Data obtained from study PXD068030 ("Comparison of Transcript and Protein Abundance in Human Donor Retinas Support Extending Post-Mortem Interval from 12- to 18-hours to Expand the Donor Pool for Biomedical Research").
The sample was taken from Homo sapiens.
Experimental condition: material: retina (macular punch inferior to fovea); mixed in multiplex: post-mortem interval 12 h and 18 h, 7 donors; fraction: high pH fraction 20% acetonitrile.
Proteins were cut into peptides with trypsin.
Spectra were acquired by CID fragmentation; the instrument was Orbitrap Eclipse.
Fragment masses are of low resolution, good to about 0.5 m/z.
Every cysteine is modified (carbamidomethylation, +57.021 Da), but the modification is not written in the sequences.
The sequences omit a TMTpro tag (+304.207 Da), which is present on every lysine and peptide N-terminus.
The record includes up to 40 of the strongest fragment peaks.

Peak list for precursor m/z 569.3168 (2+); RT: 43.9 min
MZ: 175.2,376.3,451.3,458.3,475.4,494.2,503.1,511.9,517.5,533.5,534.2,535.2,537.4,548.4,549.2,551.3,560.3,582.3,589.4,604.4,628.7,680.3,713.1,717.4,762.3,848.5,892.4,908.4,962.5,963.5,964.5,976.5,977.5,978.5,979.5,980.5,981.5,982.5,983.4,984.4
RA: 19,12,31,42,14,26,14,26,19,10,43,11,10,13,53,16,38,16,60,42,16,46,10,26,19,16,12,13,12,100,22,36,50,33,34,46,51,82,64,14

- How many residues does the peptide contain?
  It has 7 residues.

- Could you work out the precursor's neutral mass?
  That works out to 1136.619 Da: (m/z − 1.00728) × 2.

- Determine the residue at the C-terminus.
  R, arginine.

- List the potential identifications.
  AVELMDR
Chance of being right: 0.99

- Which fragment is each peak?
  175.2 y1; 534.2 y4; 762.3 y6; 376.3 b1; 475.4 b2; 604.4 b3; 717.4 b4; 848.5 b5; 963.5 b6; 560.3 prec-18^2; 535.2 y4 M+1; 964.5 b6 M+1

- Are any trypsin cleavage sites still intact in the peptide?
  Count: 0.

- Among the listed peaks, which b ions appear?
  b1, b2, b3, b4, b5 and b6.